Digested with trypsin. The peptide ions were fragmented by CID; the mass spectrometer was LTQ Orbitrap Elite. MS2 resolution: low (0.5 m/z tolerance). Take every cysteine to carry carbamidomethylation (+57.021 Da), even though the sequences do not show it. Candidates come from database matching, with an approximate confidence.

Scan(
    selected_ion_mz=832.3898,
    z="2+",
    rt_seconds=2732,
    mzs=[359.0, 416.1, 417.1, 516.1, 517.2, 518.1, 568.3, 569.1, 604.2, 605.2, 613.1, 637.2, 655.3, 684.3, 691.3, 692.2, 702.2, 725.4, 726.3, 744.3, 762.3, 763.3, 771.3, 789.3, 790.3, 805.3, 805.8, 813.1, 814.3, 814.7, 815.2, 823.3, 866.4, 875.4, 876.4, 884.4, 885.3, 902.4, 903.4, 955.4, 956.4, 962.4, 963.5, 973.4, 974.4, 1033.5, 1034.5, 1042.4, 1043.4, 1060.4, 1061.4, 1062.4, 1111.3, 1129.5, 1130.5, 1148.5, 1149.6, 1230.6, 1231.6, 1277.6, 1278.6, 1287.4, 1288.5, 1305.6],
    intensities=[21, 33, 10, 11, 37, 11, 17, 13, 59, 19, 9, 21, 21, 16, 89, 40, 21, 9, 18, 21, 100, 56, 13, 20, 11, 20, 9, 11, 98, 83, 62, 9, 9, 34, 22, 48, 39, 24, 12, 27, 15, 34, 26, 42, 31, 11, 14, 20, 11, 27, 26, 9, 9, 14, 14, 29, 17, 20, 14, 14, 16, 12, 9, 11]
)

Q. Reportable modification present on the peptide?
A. No reportable modification.

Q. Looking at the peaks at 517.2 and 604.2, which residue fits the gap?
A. The spacing of 87.0 matches serine (S), whose residue mass is 87.0.

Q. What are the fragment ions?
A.
m/z 416.1: y(4)
m/z 517.2: y(5)
m/z 604.2: y(6)
m/z 691.3: y(7)
m/z 762.3: y(8)
m/z 875.4: y(9)
m/z 962.4: y(10)
m/z 1033.5: y(11)
m/z 1148.5: y(12)
m/z 1277.6: y(13)
m/z 516.1: b(5)
m/z 702.2: b(7)
m/z 789.3: b(8)
m/z 902.4: b(9)
m/z 973.4: b(10)
m/z 1060.4: b(11)
m/z 1305.6: b(14)
m/z 744.3: y(8)-H2O
m/z 1130.5: y(12)-H2O
m/z 613.1: b(6)-H2O
m/z 684.3: b(7)-H2O
m/z 771.3: b(8)-H2O
m/z 884.4: b(9)-H2O
m/z 955.4: b(10)-H2O
m/z 1042.4: b(11)-H2O
m/z 1129.5: b(12)-H2O
m/z 1230.6: b(13)-H2O
m/z 359.0: y(3) or a(4)
m/z 823.3: precursor-H2O^2
m/z 417.1: y(4) isotope
m/z 518.1: y(5) isotope
m/z 605.2: y(6) isotope
m/z 692.2: y(7) isotope
m/z 763.3: y(8) isotope
m/z 790.3: b(8) isotope
m/z 876.4: y(9) isotope
m/z 903.4: b(9) isotope
m/z 956.4: b(10)-H2O isotope
m/z 963.5: y(10) isotope
m/z 974.4: b(10) isotope
m/z 1043.4: b(11)-H2O isotope
m/z 1149.6: y(12) isotope
m/z 1231.6: b(13)-H2O isotope

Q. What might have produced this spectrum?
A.
1. DASLEDASIASSTGPSR 99%

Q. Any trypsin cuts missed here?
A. It has none.

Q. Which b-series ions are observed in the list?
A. b5, b7, b8, b9, b10, b11 and b14.